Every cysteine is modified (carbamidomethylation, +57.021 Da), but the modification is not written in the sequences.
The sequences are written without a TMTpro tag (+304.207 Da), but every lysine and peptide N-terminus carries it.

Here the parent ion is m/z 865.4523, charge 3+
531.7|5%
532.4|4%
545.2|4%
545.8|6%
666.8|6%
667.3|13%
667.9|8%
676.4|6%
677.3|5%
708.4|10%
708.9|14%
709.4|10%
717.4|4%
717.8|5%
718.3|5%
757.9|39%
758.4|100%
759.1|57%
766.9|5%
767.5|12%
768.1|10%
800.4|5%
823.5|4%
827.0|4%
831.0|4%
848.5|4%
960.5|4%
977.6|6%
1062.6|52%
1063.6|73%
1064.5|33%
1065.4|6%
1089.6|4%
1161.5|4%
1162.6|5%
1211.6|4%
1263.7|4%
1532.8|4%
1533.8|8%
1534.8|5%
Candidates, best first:
#1 IAEDTAALNETVPAAFWTDVR (90%)
Mods: only the fixed ones | Formula: C110[13C]7H181N27[15N]2O37 | Theoretical neutral mass: 2593.3349 Da | Precursor error: +0.1 ppm | Residues whose order the peaks leave open: I1-L8, N9-E10, P13-A15, W17-R21
Peak identities:
ion	m/z
y5	676.4
y6	823.5
y9	1062.6
y9++	531.7
y10	1161.5
b8	1089.6
b10++	667.3
b11++	717.4
b12	1532.8
b12++	766.9
b11-H2O++	708.4
b12-H2O++	757.9

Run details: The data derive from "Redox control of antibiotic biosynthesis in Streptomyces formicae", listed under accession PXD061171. Organism of origin: Streptomyces formicae. Sample details: material: whole-cell biomass; medium: SFM agar; time: 5 days growth. Digested with trypsin. Tandem mass spectra were obtained on Orbitrap Eclipse by means of CID fragmentation. Fragments were measured at unit resolution, so match them within 0.5 m/z.